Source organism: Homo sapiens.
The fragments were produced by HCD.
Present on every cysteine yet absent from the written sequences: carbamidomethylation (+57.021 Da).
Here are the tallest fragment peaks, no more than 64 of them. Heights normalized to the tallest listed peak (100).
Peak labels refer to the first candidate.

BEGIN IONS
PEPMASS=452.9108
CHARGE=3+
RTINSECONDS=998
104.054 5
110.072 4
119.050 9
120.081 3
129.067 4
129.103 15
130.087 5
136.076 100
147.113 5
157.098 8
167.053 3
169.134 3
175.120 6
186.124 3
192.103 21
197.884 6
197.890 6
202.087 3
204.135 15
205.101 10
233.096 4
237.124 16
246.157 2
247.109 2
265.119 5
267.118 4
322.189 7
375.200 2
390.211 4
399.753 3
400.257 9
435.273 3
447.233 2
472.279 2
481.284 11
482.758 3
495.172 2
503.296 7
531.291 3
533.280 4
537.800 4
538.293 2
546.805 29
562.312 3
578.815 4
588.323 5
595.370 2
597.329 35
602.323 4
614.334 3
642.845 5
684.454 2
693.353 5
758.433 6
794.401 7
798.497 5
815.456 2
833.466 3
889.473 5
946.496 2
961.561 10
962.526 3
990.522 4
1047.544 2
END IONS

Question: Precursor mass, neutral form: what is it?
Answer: 1355.711 Da, from (m/z − 1.00728) × 3.

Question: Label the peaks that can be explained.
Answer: [(147.113, "y1 +K"), (204.135, "y2 +G"), (400.257, "y4 +PV"), (684.454, "y6 +RK"), (798.497, "y7 +N"), (399.753, "y7(2+)"), (961.561, "y8 +Y"), (481.284, "y8(2+)"), (546.805, "y9(2+) +M"), (597.329, "y10(2+) +T"), (265.119, "b2 +YT"), (129.103, "y1-H2O"), (130.087, "y1-NH3"), (186.124, "y2-H2O"), (538.293, "y9-NH3(2+)"), (588.323, "y10-H2O(2+)"), (247.109, "b2-H2O"), (237.124, "a2"), (447.233, "precursor-NH3(3+)"), (157.098, "internal-VG"), (205.101, "internal-TM-CO"), (233.096, "internal-TM"), (562.312, "internal-YNRK"), (104.054, "imm M"), (136.076, "imm Y")]

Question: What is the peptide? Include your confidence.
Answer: YTMYNRKPVGK
Posterior probability: 0.99

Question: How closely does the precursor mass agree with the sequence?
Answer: The theoretical m/z is 452.9079, which gives an error of +6.3 ppm.

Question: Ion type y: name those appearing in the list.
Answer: y1, y2, y4, y6, y7, y8, y9 and y10.

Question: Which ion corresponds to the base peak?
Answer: m/z 136.076 is due to imm Y, that is, the immonium ion of tyrosine.